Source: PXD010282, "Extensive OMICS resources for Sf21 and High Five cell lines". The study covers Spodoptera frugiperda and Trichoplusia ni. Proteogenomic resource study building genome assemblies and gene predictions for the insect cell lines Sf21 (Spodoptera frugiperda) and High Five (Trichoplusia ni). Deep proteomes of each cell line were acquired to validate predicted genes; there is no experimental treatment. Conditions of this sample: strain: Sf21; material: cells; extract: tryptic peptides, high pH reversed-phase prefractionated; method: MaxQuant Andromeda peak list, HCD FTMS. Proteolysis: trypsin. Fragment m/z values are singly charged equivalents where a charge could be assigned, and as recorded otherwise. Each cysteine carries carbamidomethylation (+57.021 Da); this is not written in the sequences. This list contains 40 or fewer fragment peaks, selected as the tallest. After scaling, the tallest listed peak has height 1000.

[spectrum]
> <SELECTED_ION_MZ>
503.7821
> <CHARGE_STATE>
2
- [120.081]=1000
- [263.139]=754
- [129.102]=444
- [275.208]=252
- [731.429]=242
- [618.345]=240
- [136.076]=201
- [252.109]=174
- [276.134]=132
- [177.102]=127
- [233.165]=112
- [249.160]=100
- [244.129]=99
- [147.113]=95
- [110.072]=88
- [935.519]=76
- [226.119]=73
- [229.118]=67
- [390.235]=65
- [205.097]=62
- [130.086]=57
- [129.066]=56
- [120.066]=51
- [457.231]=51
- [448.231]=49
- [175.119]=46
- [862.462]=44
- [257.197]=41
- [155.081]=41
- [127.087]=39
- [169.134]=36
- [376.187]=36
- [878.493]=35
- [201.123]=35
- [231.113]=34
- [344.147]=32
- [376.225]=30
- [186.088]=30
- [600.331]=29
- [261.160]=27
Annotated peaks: y1 +K 147.11, y2 +K 275.21, y3 +D 390.24, y5 +DL 618.35, y6 +L 731.43, y7 +F 878.49, y8 +G 935.52, b2 +AG 129.07, b3 +F 276.13, y1-H2O 129.10, y1-NH3 130.09, y2-H2O 257.20, y5-H2O 600.33, internal GF-CO 177.10, internal LD-CO 201.12, internal GF 205.10, internal LD 229.12, internal FL-CO 233.17, internal DK 244.13, internal FL 261.16, internal DLD 344.15, internal FLD 376.19, internal LDLD 457.23, imm F 120.08
Sequences that fit:
#1 AGFLDLDKK	99%
Modifications: none; Chemical formula: C46H75N11O14; Error: +0.1 ppm; Explained intensity: 66%; Neutral mass: 1005.550 Da